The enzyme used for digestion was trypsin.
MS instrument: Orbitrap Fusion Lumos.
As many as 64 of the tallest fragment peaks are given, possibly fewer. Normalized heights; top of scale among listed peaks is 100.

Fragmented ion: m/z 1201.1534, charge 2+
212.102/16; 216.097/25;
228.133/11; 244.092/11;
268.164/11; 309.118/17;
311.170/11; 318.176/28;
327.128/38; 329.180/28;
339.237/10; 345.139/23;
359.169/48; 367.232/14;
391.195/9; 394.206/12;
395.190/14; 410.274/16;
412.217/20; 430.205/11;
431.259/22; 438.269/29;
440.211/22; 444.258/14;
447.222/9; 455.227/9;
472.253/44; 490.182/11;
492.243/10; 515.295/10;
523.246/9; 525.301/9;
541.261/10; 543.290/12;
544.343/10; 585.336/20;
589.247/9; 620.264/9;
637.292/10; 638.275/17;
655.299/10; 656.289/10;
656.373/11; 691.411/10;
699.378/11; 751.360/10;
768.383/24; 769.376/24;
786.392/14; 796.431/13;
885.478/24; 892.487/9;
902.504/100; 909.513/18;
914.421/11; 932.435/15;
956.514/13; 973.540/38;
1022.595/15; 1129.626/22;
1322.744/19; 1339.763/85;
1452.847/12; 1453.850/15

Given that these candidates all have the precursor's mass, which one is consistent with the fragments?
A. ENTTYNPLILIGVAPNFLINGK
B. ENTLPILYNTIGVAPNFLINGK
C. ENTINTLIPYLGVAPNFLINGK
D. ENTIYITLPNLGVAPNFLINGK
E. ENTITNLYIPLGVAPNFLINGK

E, peptide ENTITNLYIPLGVAPNFLINGK. The b and y ion matches total 9 for A, 9 for B, 10 for C, 9 for D and 12 for E.

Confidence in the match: very strong, 99%
Peak annotations:
mz,ion
318.176,y(3)
431.259,y(4)
544.343,y(5)
691.411,y(6)
902.504,y(8)
973.540,y(9)
1129.626,y(11)
1339.763,y(13)
1452.847,y(14)
244.092,b(2)
345.139,b(3)
786.392,b(7)
885.478,y(8)-NH3
956.514,y(9)-NH3
1322.744,y(13)-NH3
327.128,b(3)-H2O
440.211,b(4)-H2O
541.261,b(5)-H2O
655.299,b(6)-H2O
656.289,b(6)-NH3
768.383,b(7)-H2O
769.376,b(7)-NH3
932.435,b(8)-NH3
216.097,a(2)
212.102,int(PN)
228.133,int(NL)
268.164,int(PLG)
311.170,int(NTI-H2O)
329.180,int(NTI)
359.169,int(PNF)
367.232,int(PLGV)
391.195,int(NLY)
430.205,int(APNF)
438.269,int(PLGVA)
472.253,int(PNFL)
492.243,int(TNLY)
585.336,int(PNFLI)
699.378,int(PNFLIN)
1453.850,y(14) isotope